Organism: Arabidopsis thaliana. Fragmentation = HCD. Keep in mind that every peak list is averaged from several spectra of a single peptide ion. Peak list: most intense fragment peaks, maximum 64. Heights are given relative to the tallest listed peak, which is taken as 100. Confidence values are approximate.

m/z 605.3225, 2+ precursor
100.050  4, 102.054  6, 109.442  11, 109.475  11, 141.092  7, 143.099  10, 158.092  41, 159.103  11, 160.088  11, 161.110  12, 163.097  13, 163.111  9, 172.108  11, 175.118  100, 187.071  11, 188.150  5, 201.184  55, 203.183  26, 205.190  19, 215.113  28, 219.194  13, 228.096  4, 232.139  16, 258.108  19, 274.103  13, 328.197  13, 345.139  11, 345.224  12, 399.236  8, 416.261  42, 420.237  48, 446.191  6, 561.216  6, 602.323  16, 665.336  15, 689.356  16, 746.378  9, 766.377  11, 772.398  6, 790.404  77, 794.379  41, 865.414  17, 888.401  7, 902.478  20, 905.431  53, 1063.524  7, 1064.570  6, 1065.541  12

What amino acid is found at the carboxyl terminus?
Residue: arginine (R).

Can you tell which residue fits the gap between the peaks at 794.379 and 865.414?
With a residue mass of 71.037, alanine (A) matches the gap of 71.035.

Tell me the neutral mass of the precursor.
1208.630 Da; that is (m/z − 1.00728) times 2.

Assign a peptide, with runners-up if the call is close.
(itraq8)-DTSGEALGR, high, 99%

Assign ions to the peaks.
102.054: imm(E); 158.092: y1-NH3; 175.118: y1; 187.071: GE internal; 215.113: y2-NH3; 232.139: y2; 258.108: GEA internal; 274.103: SGE internal; 328.197: y3-NH3; 345.139: SGEA internal; 345.224: y3; 399.236: y4-NH3; 416.261: y4; 420.237: b1; 602.323: y6; 665.336: b4; 689.356: y7; 766.377: a5; 772.398: y8-H2O; 790.404: y8; 794.379: b5; 865.414: b6

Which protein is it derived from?
Heat shock protein 90-3 (HSP90-3, P51818), residues 162 to 170; it is shared, with other genes numbering 1.

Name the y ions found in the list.
y1, y2, y3, y4, y6, y7 and y8.

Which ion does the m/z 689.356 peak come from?
m/z 689.356 corresponds to y7, i.e. the last 7 residues (SGEALGR), charge 1+.

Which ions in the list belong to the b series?
b1, b4, b5 and b6.